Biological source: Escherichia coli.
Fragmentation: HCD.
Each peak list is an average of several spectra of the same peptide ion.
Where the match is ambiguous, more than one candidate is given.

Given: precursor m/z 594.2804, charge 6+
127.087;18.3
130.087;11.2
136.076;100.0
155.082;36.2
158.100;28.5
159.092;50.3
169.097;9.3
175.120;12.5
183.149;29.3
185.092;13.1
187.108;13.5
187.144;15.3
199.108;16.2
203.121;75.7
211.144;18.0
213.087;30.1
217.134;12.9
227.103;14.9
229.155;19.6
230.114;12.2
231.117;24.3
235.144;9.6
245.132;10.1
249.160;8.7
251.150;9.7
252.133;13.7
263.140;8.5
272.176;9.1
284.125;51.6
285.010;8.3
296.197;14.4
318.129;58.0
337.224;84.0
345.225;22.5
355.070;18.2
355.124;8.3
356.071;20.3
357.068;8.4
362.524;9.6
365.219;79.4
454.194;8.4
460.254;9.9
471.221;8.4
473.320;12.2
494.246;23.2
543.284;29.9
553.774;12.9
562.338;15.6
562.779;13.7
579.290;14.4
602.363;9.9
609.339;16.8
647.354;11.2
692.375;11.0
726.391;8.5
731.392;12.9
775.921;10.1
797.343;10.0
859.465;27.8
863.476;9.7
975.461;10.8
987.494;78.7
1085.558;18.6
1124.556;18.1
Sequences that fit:
  QENVYYYITTLNENYHMPAMPEGAEEGIRK (0.60)
Annotation:
130.087 y_1-NH3
136.076 immonium Y
230.114 a_2
355.124 b_3-NH3
362.524 y_10(3+)
454.194 b_4-NH3
471.221 b_4
473.320 y_4
543.284 y_10(2+)
602.363 y_5
797.343 b_6
859.465 y_8
1085.558 y_10